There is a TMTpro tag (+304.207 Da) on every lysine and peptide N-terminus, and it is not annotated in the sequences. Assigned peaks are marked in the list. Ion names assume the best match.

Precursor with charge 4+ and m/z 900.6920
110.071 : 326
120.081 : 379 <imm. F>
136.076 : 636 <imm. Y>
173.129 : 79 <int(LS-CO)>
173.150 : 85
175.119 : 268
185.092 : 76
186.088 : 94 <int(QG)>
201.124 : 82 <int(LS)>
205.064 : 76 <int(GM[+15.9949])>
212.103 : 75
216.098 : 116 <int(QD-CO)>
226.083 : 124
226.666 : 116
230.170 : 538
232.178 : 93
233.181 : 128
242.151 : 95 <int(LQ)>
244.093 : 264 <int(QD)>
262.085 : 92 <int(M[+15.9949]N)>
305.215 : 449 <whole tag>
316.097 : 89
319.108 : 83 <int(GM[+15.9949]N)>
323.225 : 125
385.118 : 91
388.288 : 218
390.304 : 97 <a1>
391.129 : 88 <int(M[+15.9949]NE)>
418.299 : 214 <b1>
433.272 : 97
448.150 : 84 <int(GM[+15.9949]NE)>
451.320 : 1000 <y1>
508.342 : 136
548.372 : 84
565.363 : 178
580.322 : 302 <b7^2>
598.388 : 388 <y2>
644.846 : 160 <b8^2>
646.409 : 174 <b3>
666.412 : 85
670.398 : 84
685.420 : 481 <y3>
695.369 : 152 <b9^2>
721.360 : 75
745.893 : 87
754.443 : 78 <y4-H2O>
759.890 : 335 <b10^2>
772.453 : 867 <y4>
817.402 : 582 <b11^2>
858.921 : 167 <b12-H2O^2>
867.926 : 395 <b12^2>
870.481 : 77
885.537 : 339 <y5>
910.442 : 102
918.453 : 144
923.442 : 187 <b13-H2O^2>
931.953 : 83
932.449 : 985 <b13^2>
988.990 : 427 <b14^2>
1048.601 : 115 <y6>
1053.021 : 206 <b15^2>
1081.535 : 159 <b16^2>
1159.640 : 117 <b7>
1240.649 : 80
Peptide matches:
#1 LLDRNQDETEDTELQGM[+15.9949]NEYLSSFK	almost certain, 99%
Monoisotopic mass: 3598.7594 Da
Error: -5.7 ppm
Explained intensity: 74%
Backbone bonds with an ion: 18 of 24
Protein match: Chromodomain-helicase-DNA-binding protein 4 (CHD4, Q14839)
Observed mass: 3598.739 Da
Stretches of unproven order: L2-D3, R4-D7, M17-E19

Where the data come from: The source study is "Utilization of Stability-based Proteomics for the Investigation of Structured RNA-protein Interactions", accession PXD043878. organism=Homo sapiens. Digestion enzyme: trypsin. Instrument = Orbitrap Exploris 480; fragmentation = HCD.